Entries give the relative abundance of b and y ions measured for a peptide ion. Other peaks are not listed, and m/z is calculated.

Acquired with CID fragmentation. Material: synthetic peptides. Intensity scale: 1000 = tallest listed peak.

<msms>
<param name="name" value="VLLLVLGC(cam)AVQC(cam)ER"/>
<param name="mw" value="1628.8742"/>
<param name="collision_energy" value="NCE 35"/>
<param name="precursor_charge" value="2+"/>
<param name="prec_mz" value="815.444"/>
<mz>304.162 326.244 439.328 464.192 490.208 538.396 546.750 592.251 596.284 651.480 652.826 691.319 708.502 709.368 762.356 765.910 868.532 922.387 939.570 979.408 1038.638 1092.492 1166.697 1191.561 1304.645 1326.727 1417.729 1455.770 1530.813</mz>
<ab>29 76 115 332 7 287 12 527 22 393 116 218 145 126 147 13 92 297 230 1000 468 473 269 131 38 57 6 88 1</ab>
<assignment>"y2" "b3" "b4" "y3" "y8^2" "b5" "y9^2" "y4" "y10^2" "b6" "y11^2" "y5" "b7" "y12^2" "y6" "y13^2" "b8" "y7" "b9" "y8" "b10" "y9" "b11" "y10" "y11" "b12" "y12" "b13" "y13"</assignment>
</msms>

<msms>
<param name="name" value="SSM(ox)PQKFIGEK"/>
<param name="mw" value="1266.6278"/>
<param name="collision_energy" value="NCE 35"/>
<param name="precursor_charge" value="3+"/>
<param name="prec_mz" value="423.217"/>
<mz>147.113 175.071 223.634 276.155 297.168 322.107 333.177 338.160 361.216 411.694 425.245 446.261 468.236 473.771 496.747 547.218 547.289 561.268 590.805 593.329 675.313 721.424 822.381 849.483 935.466 946.536 992.487</mz>
<ab>116 124 18 12 48 72 455 74 165 467 1 243 115 962 17 1000 1000 19 337 129 40 11 61 2 2 4 2</ab>
<assignment>"y1" "b2" "y4^2" "y2" "y5^2" "b3" "y3" "b6^2" "y6^2" "b7^2" "y7^2" "y4" "b8^2" "y8^2" "b9^2" "b5" "y9^2" "b10^2" "y10^2" "y5" "b6" "y6" "b7" "y7" "b8" "y8" "b9"</assignment>
</msms>

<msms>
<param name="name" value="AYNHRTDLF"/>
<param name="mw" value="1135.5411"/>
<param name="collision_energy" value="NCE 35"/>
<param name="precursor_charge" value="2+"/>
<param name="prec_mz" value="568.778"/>
<mz>166.086 235.108 279.170 321.659 326.177 349.151 372.183 394.197 394.706 429.696 451.728 486.210 486.238 495.245 533.259 642.311 651.346 743.358 788.405 858.385 902.448 971.469 1065.511</mz>
<ab>15 51 60 10 1 19 17 67 67 1000 305 865 865 112 135 74 156 23 206 119 175 46 2</ab>
<assignment>"y1" "b2" "y2" "b5^2" "y5^2" "b3" "b6^2" "y3" "y6^2" "b7^2" "y7^2" "b4" "b8^2" "y4" "y8^2" "b5" "y5" "b6" "y6" "b7" "y7" "b8" "y8"</assignment>
</msms>

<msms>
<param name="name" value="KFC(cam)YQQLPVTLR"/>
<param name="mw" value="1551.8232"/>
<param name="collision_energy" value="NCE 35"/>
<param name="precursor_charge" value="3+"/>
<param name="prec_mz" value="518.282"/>
<mz>175.119 195.129 276.171 288.203 293.190 300.136 349.732 364.165 389.251 413.761 428.195 436.201 477.790 484.737 488.319 533.263 559.322 585.372 599.265 633.321 698.456 712.871 727.323 826.515 855.382 968.466</mz>
<ab>4 1 3 6 221 2 31 24 35 14 259 12 11 1000 29 17 13 914 13 8 34 4 18 18 139 98</ab>
<assignment>"y1" "y3^2" "b2" "y2" "y5^2" "b4^2" "y6^2" "b5^2" "y3" "y7^2" "b6^2" "b3" "y8^2" "b7^2" "y4" "b8^2" "y9^2" "y5" "b4" "b10^2" "y6" "y11^2" "b5" "y7" "b6" "b7"</assignment>
</msms>

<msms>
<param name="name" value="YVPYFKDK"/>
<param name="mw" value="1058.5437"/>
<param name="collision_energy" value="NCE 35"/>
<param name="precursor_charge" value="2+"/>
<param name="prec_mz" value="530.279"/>
<mz>262.140 263.139 269.155 360.192 390.235 399.213 399.713 448.747 457.226 523.255 537.303 670.324 700.366 797.419 798.419 896.488 913.445</mz>
<ab>11 266 1 3 97 1000 1000 18 1 1 36 7 31 952 544 3 13</ab>
<assignment>"y2" "b2" "y4^2" "b3" "y3" "y6^2" "b6^2" "y7^2" "b7^2" "b4" "y4" "b5" "y5" "y6" "b6" "y7" "b7"</assignment>
</msms>

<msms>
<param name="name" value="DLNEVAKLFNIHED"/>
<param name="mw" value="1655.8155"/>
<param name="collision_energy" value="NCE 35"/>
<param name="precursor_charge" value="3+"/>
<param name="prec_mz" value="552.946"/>
<mz>200.577 229.118 257.119 263.087 314.140 343.161 385.706 387.674 400.146 442.248 444.217 472.204 508.264 513.230 515.782 543.783 571.272 572.803 593.317 627.273 629.346 642.309 657.838 697.875 714.859 762.396 770.404 771.402 774.342 883.488 887.426 1015.521 1030.557 1086.558 1144.600 1185.626 1257.684</mz>
<ab>5 105 1 3 8 40 15 42 35 25 23 72 96 46 34 147 41 19 278 156 16 23 256 37 1000 17 22 11 77 37 19 1 6 2 2 1 1</ab>
<assignment>"y3^2" "b2" "y4^2" "y2" "y5^2" "b3" "b7^2" "y6^2" "y3" "b8^2" "y7^2" "b4" "y8^2" "y4" "b9^2" "y9^2" "b5" "b10^2" "y10^2" "y5" "b11^2" "b6" "y11^2" "b12^2" "y12^2" "b13^2" "b7" "y13^2" "y6" "b8" "y7" "y8" "b9" "y9" "b10" "y10" "b11"</assignment>
</msms>